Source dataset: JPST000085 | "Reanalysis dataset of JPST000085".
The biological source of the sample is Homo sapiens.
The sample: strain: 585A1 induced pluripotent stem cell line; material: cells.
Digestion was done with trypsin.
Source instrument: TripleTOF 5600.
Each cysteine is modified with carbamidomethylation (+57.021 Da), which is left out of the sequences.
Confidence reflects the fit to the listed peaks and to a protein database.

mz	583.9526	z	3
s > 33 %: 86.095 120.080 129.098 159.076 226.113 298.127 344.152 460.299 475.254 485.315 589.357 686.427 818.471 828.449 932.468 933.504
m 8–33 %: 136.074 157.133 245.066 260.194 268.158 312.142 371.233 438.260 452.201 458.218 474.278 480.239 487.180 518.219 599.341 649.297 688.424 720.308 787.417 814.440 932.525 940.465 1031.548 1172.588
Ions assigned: 260.194 y2 +IK | 589.357 y5 +ESL | 688.424 y6 +V | 932.468 y8 +DE | 1031.548 y9 +V | 159.076 b2 +SA | 458.218 b5 +ELG | 86.095 imm. L/I
Leading candidate: SAELGCTVDEVESLIK
Confidence: 90%
Not ruled out: none in contention
Formula: C73H124N18O29S; Theoretical neutral mass: 1748.8502 Da; Bonds covered: 7 of 15; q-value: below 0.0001; Protein match: Spectrin beta chain, non-erythrocytic 2 (SPTBN2, O15020); Residues: 2038-2053; Protein's organism: Homo sapiens; Measured neutral mass: 1748.836 Da; Order not shown by the fragments: S1-A2, E3-G5, C6-T7, D9-E10, E12-L14, I15-K16